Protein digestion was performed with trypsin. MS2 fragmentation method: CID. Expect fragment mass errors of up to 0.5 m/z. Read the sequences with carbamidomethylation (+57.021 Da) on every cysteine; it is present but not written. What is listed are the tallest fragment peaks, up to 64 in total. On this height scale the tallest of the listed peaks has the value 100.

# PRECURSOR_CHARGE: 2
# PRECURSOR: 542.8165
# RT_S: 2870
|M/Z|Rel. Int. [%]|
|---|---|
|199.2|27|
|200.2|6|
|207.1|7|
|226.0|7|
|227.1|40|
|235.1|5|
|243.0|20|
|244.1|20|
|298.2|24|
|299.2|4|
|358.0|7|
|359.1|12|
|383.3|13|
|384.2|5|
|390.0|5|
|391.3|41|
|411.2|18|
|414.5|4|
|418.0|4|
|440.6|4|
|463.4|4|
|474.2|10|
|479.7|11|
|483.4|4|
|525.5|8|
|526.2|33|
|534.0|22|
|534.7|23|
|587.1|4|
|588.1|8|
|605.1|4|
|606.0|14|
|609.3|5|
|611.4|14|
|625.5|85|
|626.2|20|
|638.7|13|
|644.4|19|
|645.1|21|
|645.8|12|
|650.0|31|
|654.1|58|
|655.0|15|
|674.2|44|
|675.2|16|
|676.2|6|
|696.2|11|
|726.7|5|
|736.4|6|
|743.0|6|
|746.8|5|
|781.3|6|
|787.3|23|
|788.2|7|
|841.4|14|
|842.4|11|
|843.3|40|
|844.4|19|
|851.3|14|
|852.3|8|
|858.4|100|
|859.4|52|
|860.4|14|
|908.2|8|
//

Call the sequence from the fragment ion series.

Given a precursor m/z of 542.8165 and a charge of 2+, the neutral mass equals 1083.618 Da.

Starting from water plus a proton (19.018), the y series reads from the C-terminus:
y2 244.1: +225.1 = a gap, perhaps K/Q + P
y3 359.1: +115.0 = D
y4 474.2: +115.1 = D
y6 674.2: +200.0 = a gap, perhaps A + E, or L/I + S, or T + V
y7 787.3: +113.1 = L/I
y8 858.4: +71.1 = A
How far from the last y ion to MH+? 226.2 = a gap, perhaps E + P, or L/I + L/I

b series, N-terminal residue first, counted from a proton (1.007):
b2 227.1: +226.1 = a gap, perhaps E + P, or L/I + L/I
b3 298.2: +71.1 = A
b4 411.2: +113.0 = L/I
b6 611.4: +200.2 = a gap, perhaps A + E, or L/I + S, or T + V
b8 841.4: +230.0 = a gap, perhaps D + D, or E + T, or M + V
Step from the final b ion to the whole peptide (MH+ - H2O): 225.2 = a gap, perhaps K/Q + P

That gives (226.1 Da)AL(200.2 Da)DD(225.1 Da); these steps do not settle the rest. L = Leu or Ile.

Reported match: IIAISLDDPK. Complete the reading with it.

- II: calculated 226.168, observed 226.1
- SL: calculated 200.116, observed 200.2
- PK: calculated 225.148, observed 225.1
Peptide mass: 1083.618 Da (calculated).

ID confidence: confident
Annotated peaks:
a2 199.2
y2-H2O 226.0
b2 227.1
y2 244.1
b3 298.2
y3 359.1
a4 383.3
b4 411.2
y4 474.2
parent-H2O(2+) 534.0
b6 611.4
y6 674.2
y6 13C 675.2
y7 787.3
y7 13C 788.2
b8 841.4
y8 858.4
y8 13C 859.4